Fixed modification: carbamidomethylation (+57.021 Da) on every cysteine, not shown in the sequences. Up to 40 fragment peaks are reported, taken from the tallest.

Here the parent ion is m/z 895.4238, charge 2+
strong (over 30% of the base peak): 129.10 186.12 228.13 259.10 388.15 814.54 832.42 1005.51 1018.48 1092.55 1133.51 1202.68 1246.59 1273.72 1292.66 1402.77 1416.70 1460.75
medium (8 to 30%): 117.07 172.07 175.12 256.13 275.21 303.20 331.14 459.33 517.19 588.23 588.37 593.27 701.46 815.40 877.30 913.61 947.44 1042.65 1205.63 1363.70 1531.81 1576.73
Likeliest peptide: NVCGILDADTEENLAR (99%)
PTMs: only the fixed ones
Error: +1.0 ppm
Intensity explained: 30%
Backbone bonds with an ion: 8 of 15
Order not shown by the fragments: N1-V2, G4-I5, T10-A15
Peak identities:
y11	1246.59
y10	1133.51
y9	1018.48
y13	1416.70
a2	186.12
y7	832.42
internal CGI	331.14
y14	1576.73
y8	947.44
y1	175.12

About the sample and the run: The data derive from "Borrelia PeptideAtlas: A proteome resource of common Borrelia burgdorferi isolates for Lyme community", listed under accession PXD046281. Origin (species): Borreliella burgdorferi. Sample conditions: run type: fraction series; strain: B31-5A4; extract: total proteome, high pH reversed-phase fractionation; fraction: fraction 10.